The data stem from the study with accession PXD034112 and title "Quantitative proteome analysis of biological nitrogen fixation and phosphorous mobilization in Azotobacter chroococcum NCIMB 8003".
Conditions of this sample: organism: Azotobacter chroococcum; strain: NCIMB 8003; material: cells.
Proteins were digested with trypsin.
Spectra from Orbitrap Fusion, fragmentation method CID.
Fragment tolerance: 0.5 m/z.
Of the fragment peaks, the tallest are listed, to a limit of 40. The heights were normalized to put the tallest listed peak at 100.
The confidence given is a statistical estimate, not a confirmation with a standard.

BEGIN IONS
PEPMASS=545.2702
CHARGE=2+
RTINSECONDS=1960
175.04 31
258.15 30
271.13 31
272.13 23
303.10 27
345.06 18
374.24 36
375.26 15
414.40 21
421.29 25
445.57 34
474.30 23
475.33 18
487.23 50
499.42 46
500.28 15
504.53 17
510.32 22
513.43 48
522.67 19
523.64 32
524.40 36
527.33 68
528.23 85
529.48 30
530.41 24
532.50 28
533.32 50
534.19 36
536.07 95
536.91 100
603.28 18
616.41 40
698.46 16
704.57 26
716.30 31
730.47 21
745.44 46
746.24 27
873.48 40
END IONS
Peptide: DTGAEELAQR
Certainty: 0.99
Monoisotopic mass: 1088.5098 Da; Mass error: +14.7 ppm; Cleavages seen: 7 of 9; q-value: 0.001; Observed mass: 1088.526 Da
Fragment annotation: y(1) 175.04, y(2) 303.10, y(3) 374.24, y(4) 487.23, y(5) 616.41, y(6) 745.44, y(8) 873.48, b(4) 345.06, b(5) 474.30, b(6) 603.28, b(7) 716.30, b(7)-H2O 698.46, parent-H2O 2+ 536.07, y(6) M+1 746.24